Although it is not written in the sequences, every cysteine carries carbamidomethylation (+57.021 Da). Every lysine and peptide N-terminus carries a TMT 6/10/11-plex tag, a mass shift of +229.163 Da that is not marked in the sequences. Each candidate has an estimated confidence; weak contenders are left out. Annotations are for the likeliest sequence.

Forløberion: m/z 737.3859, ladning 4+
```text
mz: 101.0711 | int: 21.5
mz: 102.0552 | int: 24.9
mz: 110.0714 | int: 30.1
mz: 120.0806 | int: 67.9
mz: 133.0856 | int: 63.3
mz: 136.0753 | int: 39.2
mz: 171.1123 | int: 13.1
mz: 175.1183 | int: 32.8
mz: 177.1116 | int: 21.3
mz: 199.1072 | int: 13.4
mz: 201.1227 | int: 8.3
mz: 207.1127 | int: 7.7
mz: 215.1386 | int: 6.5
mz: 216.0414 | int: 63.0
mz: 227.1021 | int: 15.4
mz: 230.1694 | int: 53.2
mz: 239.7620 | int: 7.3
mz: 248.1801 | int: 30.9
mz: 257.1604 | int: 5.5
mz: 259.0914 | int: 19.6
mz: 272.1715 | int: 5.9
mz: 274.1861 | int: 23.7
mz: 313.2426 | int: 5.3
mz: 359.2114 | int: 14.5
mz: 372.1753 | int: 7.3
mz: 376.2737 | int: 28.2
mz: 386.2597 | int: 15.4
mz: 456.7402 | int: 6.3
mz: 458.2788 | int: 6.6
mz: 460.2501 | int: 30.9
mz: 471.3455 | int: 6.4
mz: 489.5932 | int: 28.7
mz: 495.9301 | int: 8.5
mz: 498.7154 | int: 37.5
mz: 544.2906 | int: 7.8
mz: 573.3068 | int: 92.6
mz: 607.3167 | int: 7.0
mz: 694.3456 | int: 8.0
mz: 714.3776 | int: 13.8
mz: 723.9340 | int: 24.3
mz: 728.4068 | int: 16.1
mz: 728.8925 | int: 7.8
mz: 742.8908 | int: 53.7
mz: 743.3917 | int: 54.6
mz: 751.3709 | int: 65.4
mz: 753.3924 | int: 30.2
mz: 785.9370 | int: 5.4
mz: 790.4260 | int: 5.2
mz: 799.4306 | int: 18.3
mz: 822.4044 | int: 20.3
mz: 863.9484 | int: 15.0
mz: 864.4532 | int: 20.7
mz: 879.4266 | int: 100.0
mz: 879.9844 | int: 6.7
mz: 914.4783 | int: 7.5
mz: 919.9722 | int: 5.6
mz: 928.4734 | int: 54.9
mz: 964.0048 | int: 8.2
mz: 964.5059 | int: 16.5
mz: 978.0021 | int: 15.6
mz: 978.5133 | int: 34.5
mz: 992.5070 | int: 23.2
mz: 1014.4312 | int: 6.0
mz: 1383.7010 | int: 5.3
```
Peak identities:
| m/z | ion |
|---|---|
| 175.1183 | y1 +R |
| 274.1861 | y2 +V |
| 460.2501 | y4 +GE |
| 607.3167 | y5 +F |
| 694.3456 | y6 +S |
| 751.3709 | y7 +G |
| 822.4044 | y8 +A |
| 879.4266 | y9 +G |
| 992.5070 | y10 +I |
| 359.2114 | b1 +E |
| 458.2788 | b2 +V |
| 573.3068 | b3 +D |
| 1014.4312 | b6 +PTY[Phospho] |
| 742.8908 | b8^2+ +IK |
| 799.4306 | b9^2+ +I |
| 863.9484 | b10^2+ +E |
| 928.4734 | b11^2+ +E |
| 978.0021 | b12^2+ +V |
| 257.1604 | y2-NH3 |
| 753.3924 | b5-H2O |
| 790.4260 | b9-H2O^2+ |
| 171.1123 | IG internal |
| 199.1072 | PT internal |
| 259.0914 | EE internal |
| 372.1753 | IEE internal |
| 471.3455 | IK internal |
| 714.3776 | Y[Phospho]IK internal |
| 102.0552 | E immonium |
| 120.0806 | F immonium |
| 136.0753 | Y immonium |
| 216.0414 | Y(ph) immonium |
| 230.1694 | whole tag |
| 743.3917 | b8^2+ isotope |
| 864.4532 | b10^2+ isotope |
Peptide candidates: {"EVDPTY[Phospho]IKIEEVIGAGSFGEVR": "99%"}
Modified residues: phosphorylation on Y6
Monoisotopic mass: 2945.5193 Da
Intensity explained: 68%
Bond coverage: 17 of 21
Stretches of unproven order: P4-Y6, I7-K8, G19-E20

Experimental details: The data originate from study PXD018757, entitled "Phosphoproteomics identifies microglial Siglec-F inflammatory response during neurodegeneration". Species sampled: Mus musculus. Recorded for this sample: method: TMT labelled, phosphopeptide enrichment, LC-MS/MS; extract: phosphotyrosine enrichment. The enzyme used for digestion was trypsin. The experiment used HCD for fragmentation.